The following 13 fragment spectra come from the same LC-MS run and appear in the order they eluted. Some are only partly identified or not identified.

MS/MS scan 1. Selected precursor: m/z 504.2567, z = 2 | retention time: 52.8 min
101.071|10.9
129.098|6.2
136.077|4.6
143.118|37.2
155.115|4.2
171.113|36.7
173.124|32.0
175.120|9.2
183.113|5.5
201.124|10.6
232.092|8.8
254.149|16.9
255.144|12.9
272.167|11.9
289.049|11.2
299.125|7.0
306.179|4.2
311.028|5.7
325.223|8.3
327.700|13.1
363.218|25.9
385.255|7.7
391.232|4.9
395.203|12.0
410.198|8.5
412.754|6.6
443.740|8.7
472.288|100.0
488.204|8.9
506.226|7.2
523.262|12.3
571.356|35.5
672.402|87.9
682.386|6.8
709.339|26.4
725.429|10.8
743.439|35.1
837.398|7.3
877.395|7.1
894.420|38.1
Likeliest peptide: IGQWQGYR
Assignment confidence: secure
Species: Paramecium tetraurelia; Residues whose order the peaks leave open: G6-Y7
Annotation:
Imm-Q 101.07
Imm-Y 136.08
a2 143.12
b2 171.11
y1 175.12
y3 395.20
y4 523.26
y5 709.34
y6 837.40
y7-17 877.40
y7 894.42

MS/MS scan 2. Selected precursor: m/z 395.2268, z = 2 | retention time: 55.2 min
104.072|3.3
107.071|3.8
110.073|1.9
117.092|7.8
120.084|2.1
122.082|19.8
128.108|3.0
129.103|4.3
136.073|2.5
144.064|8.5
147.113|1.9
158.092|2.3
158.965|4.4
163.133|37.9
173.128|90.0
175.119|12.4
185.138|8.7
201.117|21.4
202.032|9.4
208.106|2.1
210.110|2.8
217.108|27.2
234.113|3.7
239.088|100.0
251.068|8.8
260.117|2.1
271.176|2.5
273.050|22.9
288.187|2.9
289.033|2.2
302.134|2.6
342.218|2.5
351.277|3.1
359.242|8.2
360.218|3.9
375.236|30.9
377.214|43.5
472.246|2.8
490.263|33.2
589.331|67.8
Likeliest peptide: SLVDSIR
Assignment confidence: probable
Residues whose order the peaks leave open: S1-L2, S5-I6
Annotation:
y1-17 158.09
a2 173.13
y1 175.12
y2-17 271.18
internal VDS 302.13
y3 375.24
y4-18 472.25
y4 490.26
y5 589.33

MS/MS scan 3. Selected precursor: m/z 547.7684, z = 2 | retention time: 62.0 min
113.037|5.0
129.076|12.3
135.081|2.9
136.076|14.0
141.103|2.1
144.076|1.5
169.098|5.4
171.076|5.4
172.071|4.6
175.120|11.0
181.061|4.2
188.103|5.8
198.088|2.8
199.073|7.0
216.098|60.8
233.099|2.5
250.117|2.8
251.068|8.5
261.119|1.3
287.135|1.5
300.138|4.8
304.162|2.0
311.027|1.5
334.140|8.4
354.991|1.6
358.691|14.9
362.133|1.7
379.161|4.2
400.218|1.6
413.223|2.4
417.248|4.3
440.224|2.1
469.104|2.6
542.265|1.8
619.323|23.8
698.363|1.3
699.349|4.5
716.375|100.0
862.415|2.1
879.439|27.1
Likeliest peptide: TNYPAMLER
Assignment confidence: secure
Residues whose order the peaks leave open: T1-N2, A5-M6
Annotation:
Imm-Y 136.08
internal PA-28 141.10
internal PA 169.10
y1 175.12
a2 188.10
b2-18 198.09
b2-17 199.07
b2 216.10
y2-17 287.14
internal PAM 300.14
y2 304.16
y6(2+) 358.69
b3-17 362.13
b3 379.16
y3-17 400.22
internal PAML 413.22
y3 417.25
y7(2+) 440.22
internal PAMLE 542.27
y5 619.32
y6-18 698.36
y6-17 699.35
y6 716.38
y7-17 862.42
y7 879.44

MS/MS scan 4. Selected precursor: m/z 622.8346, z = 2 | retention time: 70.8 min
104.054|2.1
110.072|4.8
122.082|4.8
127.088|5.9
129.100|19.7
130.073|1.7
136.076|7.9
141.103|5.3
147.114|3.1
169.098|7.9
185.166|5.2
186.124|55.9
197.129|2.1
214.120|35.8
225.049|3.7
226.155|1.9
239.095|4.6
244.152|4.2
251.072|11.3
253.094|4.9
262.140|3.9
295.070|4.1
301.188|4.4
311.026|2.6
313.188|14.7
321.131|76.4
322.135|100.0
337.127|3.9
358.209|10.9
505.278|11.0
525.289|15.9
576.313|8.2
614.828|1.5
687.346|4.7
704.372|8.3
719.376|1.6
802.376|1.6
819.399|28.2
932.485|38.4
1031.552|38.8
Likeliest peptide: NVVIDQAFGGPK
Assignment confidence: secure
Species: Paramecium tetraurelia; Residues whose order the peaks leave open: N1-V2, G10-P11
Annotation:
y1 147.11
a2 186.12
b2 214.12
y2-18 226.16
y3 301.19
b3 313.19
y4 358.21
y5 505.28
y6 576.31
y7-17 687.35
y7 704.37
y8-17 802.38
y8 819.40
y9 932.49
y10 1031.55

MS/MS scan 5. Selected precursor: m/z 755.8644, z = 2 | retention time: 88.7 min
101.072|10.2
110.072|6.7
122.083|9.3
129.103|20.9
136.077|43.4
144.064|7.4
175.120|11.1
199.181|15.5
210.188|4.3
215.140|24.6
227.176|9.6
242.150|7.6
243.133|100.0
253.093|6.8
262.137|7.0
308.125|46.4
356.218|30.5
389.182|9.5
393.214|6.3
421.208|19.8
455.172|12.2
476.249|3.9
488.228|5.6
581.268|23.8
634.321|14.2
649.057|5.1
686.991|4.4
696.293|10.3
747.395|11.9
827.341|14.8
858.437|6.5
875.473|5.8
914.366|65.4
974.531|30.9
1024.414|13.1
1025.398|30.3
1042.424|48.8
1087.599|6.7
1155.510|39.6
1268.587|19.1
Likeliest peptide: IELLQSMDNYER
Assignment confidence: secure
Residues whose order the peaks leave open: I1-E2, N9-E11
Annotation:
Imm-Q 101.07
Imm-Y 136.08
y1 175.12
internal LL-28 199.18
a2 215.14
internal LL 227.18
internal LQ 242.15
b2 243.13
b3 356.22
y4 581.27
y5 696.29
y6 827.34
y7 914.37
y8-18 1024.41
y8-17 1025.40
y8 1042.42
y9 1155.51
y10 1268.59
Probably mixed in: SGYLIVQLSANNTK [z=2] - b3 308.13, b4 421.21, y4 476.25, y7 747.40, y9 974.53

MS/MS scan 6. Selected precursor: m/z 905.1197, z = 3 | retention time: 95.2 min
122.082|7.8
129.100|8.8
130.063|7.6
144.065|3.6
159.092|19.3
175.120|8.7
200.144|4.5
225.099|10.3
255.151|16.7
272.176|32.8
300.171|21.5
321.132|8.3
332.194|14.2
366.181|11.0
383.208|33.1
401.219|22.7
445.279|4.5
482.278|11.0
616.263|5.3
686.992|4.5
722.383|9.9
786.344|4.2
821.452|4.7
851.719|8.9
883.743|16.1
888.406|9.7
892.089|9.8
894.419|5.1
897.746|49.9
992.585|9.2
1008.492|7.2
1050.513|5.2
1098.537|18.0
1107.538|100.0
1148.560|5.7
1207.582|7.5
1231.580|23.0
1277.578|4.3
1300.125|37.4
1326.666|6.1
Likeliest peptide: WLTVPTSTNDSGKTQFEVNYLGQK
Assignment confidence: probable
Species: Paramecium tetraurelia; Residues whose order the peaks leave open: W1-L2, P5-T6, S7-K13, T14-E17, N19-Y20, G22-K24
Annotation:
Imm-W 159.09
a2 272.18
b2 300.17
y3 332.19
b3-18 383.21
b3 401.22
y4 445.28
b4-18 482.28
y6 722.38
y7 821.45
y18(2+) 1008.49
y19-17(2+) 1050.51
y20-18(2+) 1098.54
y20(2+) 1107.54
y21-17(2+) 1148.56
y22(2+) 1207.58
y11 1326.67

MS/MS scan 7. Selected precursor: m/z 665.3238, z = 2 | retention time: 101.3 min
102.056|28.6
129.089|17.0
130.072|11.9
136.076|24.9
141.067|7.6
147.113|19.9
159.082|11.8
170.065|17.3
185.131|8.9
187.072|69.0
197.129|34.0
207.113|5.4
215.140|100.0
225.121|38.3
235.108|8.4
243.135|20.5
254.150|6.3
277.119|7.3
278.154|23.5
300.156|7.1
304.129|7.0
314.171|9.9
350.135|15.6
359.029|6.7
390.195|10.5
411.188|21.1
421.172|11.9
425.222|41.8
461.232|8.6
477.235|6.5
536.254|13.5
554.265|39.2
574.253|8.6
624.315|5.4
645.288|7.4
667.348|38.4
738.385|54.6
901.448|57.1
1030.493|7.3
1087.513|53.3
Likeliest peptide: ELGEYAIEFMK
Assignment confidence: secure
Residues whose order the peaks leave open: E1-L2
Annotation:
a1 102.06
Imm-Y 136.08
y1 147.11
internal GE 187.07
internal YA-28 207.11
a2 215.14
b2-18 225.12
internal YA 235.11
b2 243.14
internal EF 277.12
y2 278.15
b3 300.16
internal AIE 314.17
internal GEY 350.14
b4-18 411.19
internal GEYA 421.17
y3 425.22
internal EYAI 477.24
y4-18 536.25
y4 554.27
b5-18 574.25
b6-18 645.29
y5 667.35
y6 738.39
y7 901.45
y8 1030.49
y9 1087.51

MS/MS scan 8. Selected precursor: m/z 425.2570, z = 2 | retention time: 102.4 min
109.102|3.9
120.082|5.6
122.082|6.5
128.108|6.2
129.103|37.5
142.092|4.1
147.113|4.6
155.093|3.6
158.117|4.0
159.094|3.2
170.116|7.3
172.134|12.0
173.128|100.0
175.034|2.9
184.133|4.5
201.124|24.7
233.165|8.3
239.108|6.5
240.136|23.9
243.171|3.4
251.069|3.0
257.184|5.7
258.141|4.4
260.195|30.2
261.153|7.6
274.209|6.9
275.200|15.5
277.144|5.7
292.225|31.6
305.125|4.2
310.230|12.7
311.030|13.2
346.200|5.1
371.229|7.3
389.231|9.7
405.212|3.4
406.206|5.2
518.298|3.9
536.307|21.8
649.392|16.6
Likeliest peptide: SIIEFIK
Assignment confidence: outside chance
Other possibilities: SIIEFLK (outside chance); SLIEFLK (outside chance); SILEFLK (outside chance)
Annotation, assuming the first:
Imm-F 120.08
y1-18 129.10
y1 147.11
a2 173.13
b2 201.12
y2-17 243.17
y2 260.20
y4-18 518.30
y4 536.31
y5 649.39

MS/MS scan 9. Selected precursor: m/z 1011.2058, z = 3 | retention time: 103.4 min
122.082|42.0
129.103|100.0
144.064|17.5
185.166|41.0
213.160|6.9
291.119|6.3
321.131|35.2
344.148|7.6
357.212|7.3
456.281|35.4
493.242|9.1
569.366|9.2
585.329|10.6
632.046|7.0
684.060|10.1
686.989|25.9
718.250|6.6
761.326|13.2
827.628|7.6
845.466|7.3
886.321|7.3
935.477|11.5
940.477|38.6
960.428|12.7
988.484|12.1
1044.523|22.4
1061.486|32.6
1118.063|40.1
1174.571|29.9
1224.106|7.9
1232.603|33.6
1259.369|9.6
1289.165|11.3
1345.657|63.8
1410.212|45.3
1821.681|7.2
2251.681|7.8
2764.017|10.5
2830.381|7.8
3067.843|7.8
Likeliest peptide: VIKDIDIFITATGNKDIITAQHMSQMK
Assignment confidence: probable
Species: Paramecium tetraurelia; Residues whose order the peaks leave open: V1-I2, K3-D4, D6-I7, I9-I17, A20-M23, S24-K27
Annotation:
y1-18 129.10
a2 185.17
b2 213.16
internal IKD 357.21
b4 456.28
y4 493.24
b5 569.37
y25(3+) 940.48
y8 960.43
y19(2+) 1044.52
y9 1061.49
y20(2+) 1118.06
y10 1174.57
y25(2+) 1410.21

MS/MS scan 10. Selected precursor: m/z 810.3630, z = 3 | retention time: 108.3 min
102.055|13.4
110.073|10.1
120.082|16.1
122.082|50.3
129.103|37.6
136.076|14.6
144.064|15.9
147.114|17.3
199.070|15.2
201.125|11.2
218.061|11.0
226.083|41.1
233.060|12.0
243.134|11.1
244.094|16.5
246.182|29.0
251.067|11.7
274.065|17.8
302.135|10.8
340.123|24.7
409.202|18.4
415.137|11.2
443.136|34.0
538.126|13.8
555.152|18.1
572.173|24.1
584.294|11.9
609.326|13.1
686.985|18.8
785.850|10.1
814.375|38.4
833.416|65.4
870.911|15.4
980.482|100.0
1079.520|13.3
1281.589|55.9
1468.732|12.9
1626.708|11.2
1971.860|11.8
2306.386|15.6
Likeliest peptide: ENNCEVLGCSVDSVFSHAEYVK
Assignment confidence: probable
Species: Paramecium tetraurelia; Residues whose order the peaks leave open: E1-N2, N3-V6, C9-V14, S16-H17, A18-Y20
Annotation:
a1 102.06
Imm-H 110.07
Imm-F 120.08
y1-18 129.10
Imm-Y 136.08
y1 147.11
internal NC 218.06
b2-18 226.08
internal CE 233.06
b2 244.09
y2 246.18
internal SVD 302.14
b3-18 340.12
b4-18 443.14
b5-18 572.17
y5 609.33
y14(2+) 785.85
y15(2+) 814.38
y7 833.42
y16(2+) 870.91
y8 980.48

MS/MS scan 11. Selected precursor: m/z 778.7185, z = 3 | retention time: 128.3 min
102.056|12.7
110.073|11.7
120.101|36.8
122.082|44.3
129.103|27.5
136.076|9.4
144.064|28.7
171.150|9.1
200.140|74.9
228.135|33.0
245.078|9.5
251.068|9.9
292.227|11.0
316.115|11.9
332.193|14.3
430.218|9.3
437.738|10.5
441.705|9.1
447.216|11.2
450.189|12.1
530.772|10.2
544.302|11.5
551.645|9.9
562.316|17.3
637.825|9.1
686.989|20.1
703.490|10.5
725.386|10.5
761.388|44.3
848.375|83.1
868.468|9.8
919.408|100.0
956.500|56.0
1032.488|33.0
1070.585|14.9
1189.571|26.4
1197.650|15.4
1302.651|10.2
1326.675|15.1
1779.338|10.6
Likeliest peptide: M[Oxidation]KTIAEALADELIAASNEDGQK
Assignment confidence: probable
Residues whose order the peaks leave open: M1-A7, A9-D10, A15-E18, G20-K22
Annotation:
Imm-E 102.06
y1-18 129.10
internal ADE 316.12
y3 332.19
b8(2+) 437.74
y4 447.22
b10(2+) 530.77
y12(2+) 637.83
b7 761.39
y8 848.38
y9 919.41
y10 1032.49
b11 1189.57
b12 1302.65

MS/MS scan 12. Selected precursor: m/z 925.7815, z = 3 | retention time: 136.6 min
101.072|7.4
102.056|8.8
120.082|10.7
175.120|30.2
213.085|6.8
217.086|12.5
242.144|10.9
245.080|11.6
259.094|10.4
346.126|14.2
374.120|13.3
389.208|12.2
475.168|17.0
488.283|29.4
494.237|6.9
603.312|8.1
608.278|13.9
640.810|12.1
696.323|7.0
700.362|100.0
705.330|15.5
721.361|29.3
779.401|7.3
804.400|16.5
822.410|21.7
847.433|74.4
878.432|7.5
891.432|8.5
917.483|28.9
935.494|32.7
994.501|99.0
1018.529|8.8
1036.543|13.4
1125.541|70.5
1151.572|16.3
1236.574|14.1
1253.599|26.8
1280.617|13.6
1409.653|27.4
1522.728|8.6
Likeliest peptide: NIEHNITITDEELQMFFPDVVDR
Assignment confidence: secure
Species: Paramecium tetraurelia; Residues whose order the peaks leave open: N1-H4, V20-D22
Annotation:
Imm-Q 101.07
Imm-E 102.06
Imm-F 120.08
y1 175.12
internal EE 259.09
internal TDE 346.13
internal DEE 374.12
internal TDEE 475.17
y4 488.28
b4 494.24
y5 603.31
b5 608.28
b11(2+) 640.81
b12-18(2+) 696.32
y6 700.36
b12(2+) 705.33
b6 721.36
b7-18 804.40
b7 822.41
y7 847.43
b15(2+) 891.43
b8-18 917.48
b8 935.49
y8 994.50
b9-18 1018.53
b9 1036.54
y9 1125.54
b10 1151.57
y10-17 1236.57
y10 1253.60
b11 1280.62
b12 1409.65
b13 1522.73

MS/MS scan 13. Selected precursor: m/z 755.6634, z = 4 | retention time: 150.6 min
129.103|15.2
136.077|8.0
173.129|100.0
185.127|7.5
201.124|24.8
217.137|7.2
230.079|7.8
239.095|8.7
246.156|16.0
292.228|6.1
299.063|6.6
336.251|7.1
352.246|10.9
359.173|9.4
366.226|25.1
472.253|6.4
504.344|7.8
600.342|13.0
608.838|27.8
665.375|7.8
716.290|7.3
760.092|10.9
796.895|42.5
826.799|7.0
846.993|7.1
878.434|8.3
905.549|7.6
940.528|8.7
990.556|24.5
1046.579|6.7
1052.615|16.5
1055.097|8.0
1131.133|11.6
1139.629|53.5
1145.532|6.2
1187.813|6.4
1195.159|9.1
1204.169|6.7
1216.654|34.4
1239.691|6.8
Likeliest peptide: SLGGDLAQGLQTWLHLLPLKYDKPEAR
Assignment confidence: probable
Residues whose order the peaks leave open: S1-L2, G3-Q8, G9-Q11, T12-W13, L14-L16, P18-K20, Y21-D22, P24-E25, A26-R27
Annotation:
Imm-Y 136.08
a2 173.13
internal LA 185.13
b2 201.12
internal GGD 230.08
y2 246.16
y4 472.25
y5 600.34
y10(2+) 608.84
y11(2+) 665.38
y19(3+) 760.09
y14(2+) 846.99
y7 878.43
y16(2+) 990.56
y19-17(2+) 1131.13
y19(2+) 1139.63
y20-17(2+) 1195.16
y10 1216.65

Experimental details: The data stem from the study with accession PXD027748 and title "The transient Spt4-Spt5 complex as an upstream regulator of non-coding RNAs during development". The sample was taken from Paramecium tetraurelia. Sample details: material: whole-cell extract; time: beginning of sexual cycle (meiosis); medium: WGP medium, then starved; extract: anti-FLAG immunoprecipitate. The peptides come from proteins digested with trypsin. Acquired on Q Exactive.